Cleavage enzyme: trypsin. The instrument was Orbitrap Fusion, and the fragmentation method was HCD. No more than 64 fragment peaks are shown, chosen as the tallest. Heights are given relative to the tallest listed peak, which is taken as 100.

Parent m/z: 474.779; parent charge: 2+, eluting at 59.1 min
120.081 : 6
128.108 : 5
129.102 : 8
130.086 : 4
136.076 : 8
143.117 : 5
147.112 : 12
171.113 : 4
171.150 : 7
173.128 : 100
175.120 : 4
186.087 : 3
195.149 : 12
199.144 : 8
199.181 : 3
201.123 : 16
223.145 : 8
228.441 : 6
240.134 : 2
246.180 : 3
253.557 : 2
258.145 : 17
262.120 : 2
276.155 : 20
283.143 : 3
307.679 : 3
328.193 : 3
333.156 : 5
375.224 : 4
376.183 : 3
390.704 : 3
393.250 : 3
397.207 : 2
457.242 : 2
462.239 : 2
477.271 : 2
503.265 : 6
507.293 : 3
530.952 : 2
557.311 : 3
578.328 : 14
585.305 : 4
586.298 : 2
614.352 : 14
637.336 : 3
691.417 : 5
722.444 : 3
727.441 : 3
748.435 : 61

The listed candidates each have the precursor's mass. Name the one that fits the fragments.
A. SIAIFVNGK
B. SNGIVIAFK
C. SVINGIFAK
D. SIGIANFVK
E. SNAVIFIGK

The peptide is SIGIANFVK (D).

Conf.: confident, 99%
Peak labels: 120.081 [immonium F], 129.102 [y1-H2O+], 130.086 [y1-NH3+], 143.117 [internal IG-CO], 147.112 [y1+], 171.113 [internal IG], 173.128 [a2+], 186.087 [internal AN], 201.123 [b2+], 240.134 [b3-H2O+], 246.180 [y2+], 258.145 [b3+], 262.120 [internal NF], 333.156 [internal ANF], 393.250 [y3+], 507.293 [y4+], 578.328 [y5+], 691.417 [y6+], 748.435 [y7+]